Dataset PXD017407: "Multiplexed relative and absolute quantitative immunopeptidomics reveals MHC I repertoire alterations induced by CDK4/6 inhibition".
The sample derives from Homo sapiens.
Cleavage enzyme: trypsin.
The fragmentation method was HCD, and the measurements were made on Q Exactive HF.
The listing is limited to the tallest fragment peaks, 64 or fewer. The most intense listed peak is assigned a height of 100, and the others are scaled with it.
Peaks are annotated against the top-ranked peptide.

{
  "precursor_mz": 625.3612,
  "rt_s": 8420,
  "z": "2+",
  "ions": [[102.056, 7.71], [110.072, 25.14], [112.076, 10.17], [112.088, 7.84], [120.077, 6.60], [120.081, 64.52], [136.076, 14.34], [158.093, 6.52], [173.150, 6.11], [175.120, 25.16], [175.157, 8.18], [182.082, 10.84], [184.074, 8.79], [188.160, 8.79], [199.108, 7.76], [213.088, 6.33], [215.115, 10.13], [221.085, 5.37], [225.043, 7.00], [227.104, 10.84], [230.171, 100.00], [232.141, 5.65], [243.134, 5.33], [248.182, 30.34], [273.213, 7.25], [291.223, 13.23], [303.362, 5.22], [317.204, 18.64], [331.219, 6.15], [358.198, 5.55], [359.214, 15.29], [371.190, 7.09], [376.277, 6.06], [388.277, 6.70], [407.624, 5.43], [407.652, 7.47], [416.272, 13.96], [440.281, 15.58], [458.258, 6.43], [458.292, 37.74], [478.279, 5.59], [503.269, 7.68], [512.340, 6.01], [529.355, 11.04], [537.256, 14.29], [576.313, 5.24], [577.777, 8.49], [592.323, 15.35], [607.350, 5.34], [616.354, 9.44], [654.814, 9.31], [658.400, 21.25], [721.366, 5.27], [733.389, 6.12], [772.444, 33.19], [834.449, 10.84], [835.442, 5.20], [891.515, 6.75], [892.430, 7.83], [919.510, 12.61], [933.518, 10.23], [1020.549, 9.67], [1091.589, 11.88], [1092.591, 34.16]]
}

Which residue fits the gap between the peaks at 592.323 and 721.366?
It works out to 129.043, which fits glutamate (E) (residue mass 129.043).

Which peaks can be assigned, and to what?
[(230.171, "intact tag"), (120.081, "imm. F"), (772.444, "b(5)"), (175.120, "y(1)"), (658.400, "b(4)"), (317.204, "b(1)"), (592.323, "y(5)"), (416.272, "b(2)"), (919.510, "b(6)"), (529.355, "b(3)"), (834.449, "y(7)"), (933.518, "y(8)"), (215.115, "y(2)-NH3"), (616.354, "precursor-H2O++"), (112.088, "imm. R-NH3"), (102.056, "imm. E"), (891.515, "a(6)"), (388.277, "a(2)"), (158.093, "y(1)-NH3"), (458.258, "y(8)-H2O++"), (232.141, "y(2)"), (478.279, "y(4)"), (721.366, "y(6)")]

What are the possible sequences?
(tmt)-SVLENFVGR
Confidence: 0.99
Next best: none

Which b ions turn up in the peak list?
b1, b2, b3, b4, b5 and b6.

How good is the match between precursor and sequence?
The calculated m/z comes out at 625.3587, for an error of +3.9 ppm.

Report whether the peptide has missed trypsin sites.
There are none.